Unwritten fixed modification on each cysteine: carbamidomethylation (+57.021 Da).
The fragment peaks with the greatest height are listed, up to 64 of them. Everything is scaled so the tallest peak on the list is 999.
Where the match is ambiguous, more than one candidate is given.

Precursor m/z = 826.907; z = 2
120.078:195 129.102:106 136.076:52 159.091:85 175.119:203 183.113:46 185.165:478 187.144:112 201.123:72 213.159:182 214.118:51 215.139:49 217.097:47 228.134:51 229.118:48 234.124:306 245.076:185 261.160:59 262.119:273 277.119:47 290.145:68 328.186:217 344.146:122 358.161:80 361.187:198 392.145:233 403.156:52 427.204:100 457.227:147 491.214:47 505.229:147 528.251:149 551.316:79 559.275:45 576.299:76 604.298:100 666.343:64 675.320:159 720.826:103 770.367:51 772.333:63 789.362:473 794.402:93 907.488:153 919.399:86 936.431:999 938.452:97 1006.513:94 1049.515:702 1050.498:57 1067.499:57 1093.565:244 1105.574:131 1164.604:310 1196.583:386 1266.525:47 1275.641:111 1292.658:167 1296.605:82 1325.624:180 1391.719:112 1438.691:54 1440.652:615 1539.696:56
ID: IVDEFLFNFTHDR (very strong)
Molecular formula: C77H109N19O22; Calculated mass: 1651.7995 Da; Share of listed intensity explained: 68%; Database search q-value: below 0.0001; Observed mass: 1651.799 Da; Order not shown by the fragments: none
Marked peaks:
120.078 195 unknown
129.102 106 unknown
136.076 52 unknown
159.091 85 unknown
175.119 203 y1
183.113 46 unknown
185.165 478 a2
187.144 112 unknown
201.123 72 unknown
213.159 182 b2
214.118 51 unknown
215.139 49 unknown
217.097 47 unknown
228.134 51 unknown
229.118 48 unknown
234.124 306 internal FN-CO
245.076 185 internal DE
261.160 59 internal FL
262.119 273 internal FN
277.119 47 internal EF
290.145 68 y2
328.186 217 b3
344.146 122 internal VDE
358.161 80 unknown
361.187 198 unknown
392.145 233 internal DEF
403.156 52 unknown
427.204 100 y3
457.227 147 b4
491.214 47 internal VDEF
505.229 147 internal DEFL
528.251 149 y4
551.316 79 unknown
559.275 45 unknown
576.299 76 a5
604.298 100 b5
666.343 64 unknown
675.320 159 y5
720.826 103 y11^2
770.367 51 y12^2
772.333 63 y6-NH3
789.362 473 y6
794.402 93 unknown
907.488 153 unknown
919.399 86 y7-NH3
936.431 999 y7
938.452 97 unknown
1006.513 94 unknown
1049.515 702 y8
1050.498 57 unknown
1067.499 57 unknown
1093.565 244 unknown
1105.574 131 unknown
1164.604 310 unknown
1196.583 386 y9
1266.525 47 unknown
1275.641 111 unknown
1292.658 167 unknown
1296.605 82 unknown
1325.624 180 y10
1391.719 112 unknown
1438.691 54 unknown
1440.652 615 y11
1539.696 56 unknown

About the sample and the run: The sample is from Sordaria macrospora. Sample details: strain: R19027 (wild type); genotype: wild type; genome: PRJNA391581; material: mycelium; time: 7 days; medium: BMM liquid medium; method: trypsin digestion, pH 8. The proteins were cleaved with trypsin.